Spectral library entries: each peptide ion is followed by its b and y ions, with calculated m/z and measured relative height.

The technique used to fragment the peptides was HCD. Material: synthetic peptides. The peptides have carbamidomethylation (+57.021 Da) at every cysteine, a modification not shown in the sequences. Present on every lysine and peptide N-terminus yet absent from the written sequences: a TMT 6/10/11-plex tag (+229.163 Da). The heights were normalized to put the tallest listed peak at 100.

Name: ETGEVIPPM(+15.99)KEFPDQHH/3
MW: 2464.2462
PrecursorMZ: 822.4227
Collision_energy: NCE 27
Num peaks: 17
156.0768 89 y1
293.1357 13 y2
359.2128 9 b1
421.1942 21 y3
517.2819 4 b3
633.2739 17 y5
646.3245 23 b4
745.3929 60 b5
778.9415 6 b10++
780.3423 6 y6
804.3955 57 y11++
843.4628 13 b11++
858.4770 100 b6
916.9971 25 b12++
1023.0369 40 b14++
1087.0662 32 b15++
1155.5957 36 b16++

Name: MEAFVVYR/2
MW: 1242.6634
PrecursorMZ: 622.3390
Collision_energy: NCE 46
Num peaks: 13
175.1190 69 y1
338.1823 13 y2
361.2107 21 b1
437.2507 8 y3
490.2533 57 b2
536.3191 5 y4
561.2904 100 b3
683.3875 5 y5
708.3588 91 b4
754.4246 13 y6
807.4272 19 b5
883.4672 5 y7
906.4957 3 b6

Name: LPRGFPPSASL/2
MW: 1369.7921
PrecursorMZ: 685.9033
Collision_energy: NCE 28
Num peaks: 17
132.1019 8 y1
219.1339 26 y2
343.2543 78 b1
400.7527 4 b5++
449.2790 14 b6++
474.2558 7 y5
497.8054 13 b7++
541.3214 20 b8++
571.3086 67 y6
576.8400 71 b9++
596.4081 10 b3
620.3560 100 b10++
653.4296 15 b4
800.4980 38 b5
1028.5524 49 y10
1081.6356 7 b8
1152.6727 13 b9

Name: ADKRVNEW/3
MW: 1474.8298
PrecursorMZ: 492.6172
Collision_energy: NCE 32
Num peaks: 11
205.0972 15 y1
301.2073 5 b1
334.1397 2 y2
387.2497 8 b3++
416.2343 66 b2
465.3003 7 b4++
514.8345 5 b5++
530.8087 100 y6++
571.8560 7 b6++
588.3221 5 y7++
636.3773 12 b7++

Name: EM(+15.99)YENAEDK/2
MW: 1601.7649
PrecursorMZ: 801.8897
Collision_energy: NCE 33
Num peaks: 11
359.2128 31 b1
376.2757 100 y1
491.3027 19 y2
506.2482 6 b2
620.3453 6 y3
691.3824 12 y4
798.3541 6 b4
805.4253 19 y5
934.4679 6 y6
1097.5312 12 y7
1227.5037 19 b8

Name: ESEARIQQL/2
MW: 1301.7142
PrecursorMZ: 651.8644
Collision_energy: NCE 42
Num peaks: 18
132.1019 11 y1
260.1605 11 y2
359.2128 48 b1
388.2191 9 y3
401.7165 45 b5++
446.2448 30 b2
458.2585 6 b6++
501.3031 3 y4
522.2878 14 b7++
575.2874 100 b3
586.3171 11 b8++
646.3245 44 b4
657.4042 5 y5
728.4413 47 y6
802.4257 3 b5
857.4839 6 y7
915.5097 5 b6
944.5160 29 y8

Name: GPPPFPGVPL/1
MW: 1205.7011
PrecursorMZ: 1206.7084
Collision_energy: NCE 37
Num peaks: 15
229.1547 42 y2
287.1917 100 b1
328.2231 1 y3
384.2444 82 b2
481.2972 13 b3
482.2973 14 y5
578.3500 1 b4
629.3657 1 y6
725.4184 58 b5
726.4185 3 y7
822.4711 1 b6
823.4713 29 y8
879.4926 45 b7
920.5240 11 y9
978.5610 14 b8